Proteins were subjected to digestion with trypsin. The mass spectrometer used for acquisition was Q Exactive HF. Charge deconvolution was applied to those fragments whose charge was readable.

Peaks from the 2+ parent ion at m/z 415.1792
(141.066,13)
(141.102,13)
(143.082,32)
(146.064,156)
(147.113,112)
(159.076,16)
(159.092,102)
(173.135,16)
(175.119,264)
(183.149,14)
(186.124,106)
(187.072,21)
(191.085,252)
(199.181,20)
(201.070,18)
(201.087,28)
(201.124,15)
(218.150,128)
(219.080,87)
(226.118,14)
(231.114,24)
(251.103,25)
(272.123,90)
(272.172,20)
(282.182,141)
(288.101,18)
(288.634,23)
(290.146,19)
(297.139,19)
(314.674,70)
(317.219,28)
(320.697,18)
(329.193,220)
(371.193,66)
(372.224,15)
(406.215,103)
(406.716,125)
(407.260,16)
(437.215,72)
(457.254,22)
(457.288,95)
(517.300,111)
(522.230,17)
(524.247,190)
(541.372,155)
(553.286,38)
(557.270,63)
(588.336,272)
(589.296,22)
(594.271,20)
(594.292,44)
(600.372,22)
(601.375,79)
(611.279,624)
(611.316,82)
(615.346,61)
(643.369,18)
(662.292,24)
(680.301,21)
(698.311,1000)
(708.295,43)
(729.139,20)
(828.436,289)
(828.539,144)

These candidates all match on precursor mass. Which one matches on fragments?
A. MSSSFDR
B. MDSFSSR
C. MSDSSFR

A, namely MSSSFDR. In terms of matched b and y ions, the counts are 7 for A, 2 for B and 4 for C.

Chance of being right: 99%
Explained peaks: 175.119 -> y1+ | 191.085 -> a2+ | 201.070 -> b2-H2O+ | 219.080 -> b2+ | 288.101 -> b3-H2O+ | 290.146 -> y2+ | 297.139 -> y5-H2O++ | 437.215 -> y3+ | 524.247 -> y4+ | 611.279 -> y5+ | 680.301 -> y6-H2O+ | 698.311 -> y6+